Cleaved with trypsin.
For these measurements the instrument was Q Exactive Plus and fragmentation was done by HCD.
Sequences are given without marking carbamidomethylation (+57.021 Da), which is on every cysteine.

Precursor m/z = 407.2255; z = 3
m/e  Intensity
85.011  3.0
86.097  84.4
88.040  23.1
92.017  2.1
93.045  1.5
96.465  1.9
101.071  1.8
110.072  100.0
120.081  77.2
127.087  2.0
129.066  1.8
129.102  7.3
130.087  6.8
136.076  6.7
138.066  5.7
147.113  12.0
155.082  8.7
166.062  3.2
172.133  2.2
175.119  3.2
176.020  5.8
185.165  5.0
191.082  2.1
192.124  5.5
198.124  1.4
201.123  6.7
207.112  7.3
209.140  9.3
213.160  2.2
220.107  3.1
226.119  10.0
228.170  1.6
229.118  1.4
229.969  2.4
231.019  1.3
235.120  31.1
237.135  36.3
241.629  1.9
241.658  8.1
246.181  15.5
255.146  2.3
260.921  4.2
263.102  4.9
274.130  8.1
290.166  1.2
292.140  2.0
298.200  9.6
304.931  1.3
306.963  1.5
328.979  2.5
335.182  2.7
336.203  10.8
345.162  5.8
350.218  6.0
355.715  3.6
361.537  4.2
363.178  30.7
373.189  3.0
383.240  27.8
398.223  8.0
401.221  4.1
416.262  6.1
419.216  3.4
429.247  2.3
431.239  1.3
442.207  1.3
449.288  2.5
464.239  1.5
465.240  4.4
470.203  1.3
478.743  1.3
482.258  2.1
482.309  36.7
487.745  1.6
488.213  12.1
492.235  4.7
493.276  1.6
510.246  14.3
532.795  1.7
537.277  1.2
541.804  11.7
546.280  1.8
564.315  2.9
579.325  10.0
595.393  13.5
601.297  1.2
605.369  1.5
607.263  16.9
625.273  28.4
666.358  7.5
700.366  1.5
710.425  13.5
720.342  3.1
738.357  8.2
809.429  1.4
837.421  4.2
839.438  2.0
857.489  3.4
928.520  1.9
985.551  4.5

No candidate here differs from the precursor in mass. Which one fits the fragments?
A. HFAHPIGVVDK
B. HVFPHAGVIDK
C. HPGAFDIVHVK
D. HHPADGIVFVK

C

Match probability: 99%
Annotation:
| m/z | ion |
|---|---|
| 86.097 | immonium L/I |
| 88.040 | immonium D |
| 101.071 | int. GA-CO |
| 110.072 | immonium H |
| 120.081 | immonium F |
| 127.087 | int. PG-CO |
| 129.066 | int. GA |
| 129.102 | y1-H2O+ |
| 130.087 | y1-NH3+ |
| 147.113 | y1+ |
| 155.082 | int. PG |
| 185.165 | int. IV-CO |
| 192.124 | y3++ |
| 201.123 | int. DI-CO |
| 209.140 | int. VH-CO |
| 213.160 | int. IV |
| 226.119 | int. PGA |
| 228.170 | y2-H2O+ |
| 229.118 | int. DI |
| 235.120 | b2+ |
| 237.135 | int. VH |
| 241.658 | y4++ |
| 246.181 | y2+ |
| 263.102 | int. FD |
| 274.130 | b3-H2O+ |
| 292.140 | b3+ |
| 298.200 | y5++ |
| 335.182 | a4+ |
| 336.203 | int. VHV |
| 345.162 | b4-H2O+ |
| 350.218 | int. IVH |
| 355.715 | y6++ |
| 361.537 | y10+++ |
| 363.178 | b4+ |
| 373.189 | int. PGAF |
| 383.240 | y3+ |
| 401.221 | precursor-H2O+++ |
| 419.216 | b8++ |
| 429.247 | y7++ |
| 449.288 | int. IVHV |
| 478.743 | b9-H2O++ |
| 482.309 | y4+ |
| 487.745 | b9++ |
| 488.213 | int. PGAFD |
| 492.235 | b5-H2O+ |
| 493.276 | y9++ |
| 510.246 | b5+ |
| 532.795 | y10-H2O++ |
| 537.277 | b10++ |
| 541.804 | y10++ |
| 595.393 | y5+ |
| 601.297 | int. PGAFDI |
| 607.263 | b6-H2O+ |
| 625.273 | b6+ |
| 710.425 | y6+ |
| 720.342 | b7-H2O+ |
| 738.357 | b7+ |
| 809.429 | a8+ |
| 837.421 | b8+ |
| 857.489 | y7+ |
| 928.520 | y8+ |
| 985.551 | y9+ |